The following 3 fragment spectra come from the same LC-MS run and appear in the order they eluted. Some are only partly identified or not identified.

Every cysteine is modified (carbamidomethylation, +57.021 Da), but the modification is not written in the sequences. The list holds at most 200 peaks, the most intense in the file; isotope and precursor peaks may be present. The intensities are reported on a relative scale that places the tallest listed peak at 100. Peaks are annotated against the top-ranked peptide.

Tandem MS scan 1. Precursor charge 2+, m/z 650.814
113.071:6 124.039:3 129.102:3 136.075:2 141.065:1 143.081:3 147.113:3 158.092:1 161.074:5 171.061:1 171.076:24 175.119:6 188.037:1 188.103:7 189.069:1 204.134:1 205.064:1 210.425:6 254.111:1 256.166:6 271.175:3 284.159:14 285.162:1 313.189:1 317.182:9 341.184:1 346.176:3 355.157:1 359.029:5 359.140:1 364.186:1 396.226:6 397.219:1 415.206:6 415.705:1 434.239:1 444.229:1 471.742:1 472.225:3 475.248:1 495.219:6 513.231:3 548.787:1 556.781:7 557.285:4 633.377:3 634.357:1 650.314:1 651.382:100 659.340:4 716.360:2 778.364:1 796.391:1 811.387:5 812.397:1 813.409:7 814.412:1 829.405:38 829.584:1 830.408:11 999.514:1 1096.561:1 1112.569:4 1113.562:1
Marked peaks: y_9 at 829.405, P[+15.9949]G internal at 171.076, P[+15.9949]GL internal at 284.159, y_9+i at 830.408, y_3 at 317.182, y_12(2+) at 556.781, y_9(2+) at 415.206, y_9-H2O at 811.387, a_2 at 161.074, y_7 at 659.340, y_12(2+)+i at 557.285, y_12 at 1112.569, P[+15.9949]GP[+15.9949]AGT internal at 513.231, b_5 at 472.225, y_1 at 147.113, P[+15.9949]G-CO internal at 143.081, y_1-H2O at 129.102, y_8 at 716.360, y_5 at 475.248, GLP[+15.9949]G internal at 341.184, b_2-H2O at 171.061, y_9(2+)+i at 415.705, b_2 at 189.069, a_5 at 444.229, P[+15.9949]GL internal+i at 285.162, y_11 at 999.514, y_9-H2O+i at 812.397, b_4 at 359.140, y_2 at 204.134, y_10(2+) at 471.742
Possible identities:
1) GMP[+15.9949]GLP[+15.9949]GP[+15.9949]AGTP[+15.9949]GK | 0.70
Neutral mass: 1299.613 Da

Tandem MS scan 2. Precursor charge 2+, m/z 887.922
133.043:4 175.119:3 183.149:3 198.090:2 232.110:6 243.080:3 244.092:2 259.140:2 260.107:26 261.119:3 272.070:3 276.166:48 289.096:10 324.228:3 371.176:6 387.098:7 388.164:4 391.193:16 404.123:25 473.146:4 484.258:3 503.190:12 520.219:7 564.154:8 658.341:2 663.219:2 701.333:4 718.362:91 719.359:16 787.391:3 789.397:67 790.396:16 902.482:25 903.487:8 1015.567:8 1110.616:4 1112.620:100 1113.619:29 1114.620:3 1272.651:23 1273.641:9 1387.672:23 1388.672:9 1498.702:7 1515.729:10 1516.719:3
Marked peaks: y_2 at 276.166, b_2 at 260.107, CQD internal at 404.123, y_3 at 391.193, b_4 at 503.190, CQDC internal at 564.154, a_2 at 232.110, CPL internal at 371.176, imm. C(cam) at 133.043, b_3 at 388.164, y_10 at 1110.616, y_1 at 175.119, y_7 at 787.391, PLL internal at 324.228, CPLL internal at 484.258, y_2-NH3 at 259.140, b_5 at 663.219
Possible identities:
1) VCQDCPLLAPLN[+0.9840]DTR isolated at M+2 | 0.90
Organism: Homo sapiens
Neutral mass: 1773.829 Da (M+2 peak)

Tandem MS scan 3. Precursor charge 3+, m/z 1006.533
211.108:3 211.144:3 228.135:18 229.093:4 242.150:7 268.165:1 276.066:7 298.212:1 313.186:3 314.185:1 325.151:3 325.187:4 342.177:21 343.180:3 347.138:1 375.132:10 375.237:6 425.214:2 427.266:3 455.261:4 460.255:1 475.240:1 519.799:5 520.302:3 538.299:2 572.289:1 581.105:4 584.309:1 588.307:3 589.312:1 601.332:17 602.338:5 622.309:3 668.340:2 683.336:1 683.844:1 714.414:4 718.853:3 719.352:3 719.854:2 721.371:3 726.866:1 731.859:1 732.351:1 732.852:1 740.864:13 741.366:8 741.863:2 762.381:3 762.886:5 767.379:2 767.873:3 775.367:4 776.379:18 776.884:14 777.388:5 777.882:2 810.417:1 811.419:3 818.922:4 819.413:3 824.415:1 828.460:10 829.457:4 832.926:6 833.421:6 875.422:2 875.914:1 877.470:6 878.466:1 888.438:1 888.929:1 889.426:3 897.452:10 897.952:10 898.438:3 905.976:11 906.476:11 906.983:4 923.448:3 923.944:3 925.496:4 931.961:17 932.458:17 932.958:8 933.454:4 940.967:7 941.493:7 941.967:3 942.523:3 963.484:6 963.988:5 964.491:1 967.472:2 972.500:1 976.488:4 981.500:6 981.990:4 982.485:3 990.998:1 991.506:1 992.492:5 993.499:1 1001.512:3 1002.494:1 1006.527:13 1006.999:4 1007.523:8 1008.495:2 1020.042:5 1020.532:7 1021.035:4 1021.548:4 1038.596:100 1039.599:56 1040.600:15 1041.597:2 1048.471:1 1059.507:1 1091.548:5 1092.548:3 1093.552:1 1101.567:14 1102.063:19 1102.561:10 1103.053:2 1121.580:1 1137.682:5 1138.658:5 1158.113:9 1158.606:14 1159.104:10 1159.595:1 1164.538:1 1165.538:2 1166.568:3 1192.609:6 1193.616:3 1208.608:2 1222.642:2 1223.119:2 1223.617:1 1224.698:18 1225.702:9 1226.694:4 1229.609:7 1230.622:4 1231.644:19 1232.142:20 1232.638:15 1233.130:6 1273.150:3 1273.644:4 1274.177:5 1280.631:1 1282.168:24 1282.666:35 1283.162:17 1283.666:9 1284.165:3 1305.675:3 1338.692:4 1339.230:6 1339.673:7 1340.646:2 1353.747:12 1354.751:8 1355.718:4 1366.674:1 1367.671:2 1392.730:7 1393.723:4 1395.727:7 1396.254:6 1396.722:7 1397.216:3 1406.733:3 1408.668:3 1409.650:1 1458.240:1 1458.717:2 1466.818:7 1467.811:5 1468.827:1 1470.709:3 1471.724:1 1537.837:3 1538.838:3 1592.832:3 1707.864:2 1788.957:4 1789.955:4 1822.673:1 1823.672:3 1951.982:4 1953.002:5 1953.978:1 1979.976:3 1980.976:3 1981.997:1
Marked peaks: y_9 at 1038.596, y_9+i at 1039.599, y_22(2+)+i at 1282.666, y_22(2+) at 1282.168, b_3 at 342.177, y_21(2+)+i at 1232.142, y_19(2+)+i at 1102.063, y_21(2+) at 1231.644, b_13(2+) at 776.379, b_2 at 228.135, y_11 at 1224.698, b_16-H2O(2+) at 931.961, y_22(2+)+2i at 1283.162, b_16-H2O(2+)+i at 932.458, y_5 at 601.332, y_9+2i at 1040.600, y_21(2+)+2i at 1232.638, y_19(2+) at 1101.567, y_20(2+)+i at 1158.606, b_13(2+)+i at 776.884, b_12(2+) at 740.864, prec(3+) at 1006.527, y_12 at 1353.747, y_19(2+)+2i at 1102.561, y_20(2+)+2i at 1159.104, b_15(2+) at 897.452, y_7 at 828.460, b_15(2+)+i at 897.952, y_20(2+) at 1158.113, y_11+i at 1225.702, y_22(2+)+3i at 1283.666, b_12(2+)+i at 741.366, b_16-H2O(2+)+2i at 932.958, y_12+i at 1354.751, b_16(2+) at 940.967, b_10 at 1229.609, y_13 at 1466.818, y_24(2+) at 1395.727, b_14(2+) at 832.926, y_17(2+) at 963.484, b_14(2+)+i at 833.421, b_17-H2O(2+) at 981.500, y_21(2+)+3i at 1233.130, y_3 at 375.237, y_18(2+) at 1020.042, y_9(2+) at 519.799, b_13(2+)+2i at 777.388, y_5+i at 602.338, y_10 at 1137.682, y_17(2+)+i at 963.988, y_13+i at 1467.811, y_22-H2O(2+)+i at 1273.644, y_23(2+) at 1338.692, PLN internal at 325.187, a_17 at 1951.982, y_6 at 714.414, y_7+i at 829.457, b_10+i at 1230.622, NN internal at 229.093, y_16 at 1788.957, y_16+i at 1789.955, b_16-H2O(2+)+3i at 933.454, b_4 at 455.261, y_14+i at 1538.838, a_4 at 427.266, b_2-NH3 at 211.108, b_17 at 1979.976, y_14 at 1537.837, y_9(2+)+i at 520.302, b_13-NH3(2+) at 767.873, PL internal at 211.144, y_22-H2O(2+) at 1273.150, b_3+i at 343.180, b_17+i at 1980.976, b_3-NH3 at 325.151, y_7-NH3 at 811.419, y_21-H2O(2+) at 1222.642, y_21-NH3(2+) at 1223.119, y_9+3i at 1041.597, b_12(2+)+2i at 741.863, b_11+i at 1367.671, b_13-H2O(2+) at 767.379, b_5-H2O at 538.299, y_20(2+)+3i at 1159.595, y_13+2i at 1468.827, y_17(2+)+2i at 964.491, b_11 at 1366.674, b_12-NH3(2+) at 732.351, b_15-H2O(2+) at 888.438, a_3 at 314.185, b_11(2+) at 683.844, y_21-NH3(2+)+i at 1223.617, y_5-NH3 at 584.309, b_14-NH3(2+) at 824.415, b_12-NH3(2+)+i at 732.852, b_12-H2O(2+) at 731.859
Possible identities:
1) LNNLTFLYLDHNALESVPLNLPESLR + a sodium ion in place of a proton (+21.982 Da) (site open) | 0.90
Organism: Homo sapiens
Neutral mass: 3016.577 Da

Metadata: Sample source (organism): Homo sapiens. Human aortic valve leaflets from heart transplant donors (controls) and from patients with calcific aortic valve disease, the latter split into noncalcified and calcified regions, were profiled by extracellular matrix proteomics to study hyalectan remodelling. This dataset holds the guanidine hydrochloride (core matrisome) extracts. Sample details: material: aortic valve leaflet; extract: 4 M guanidine hydrochloride extract (core matrisome), deglycosylated. Enzyme: trypsin. Acquired on Q Exactive HF with HCD.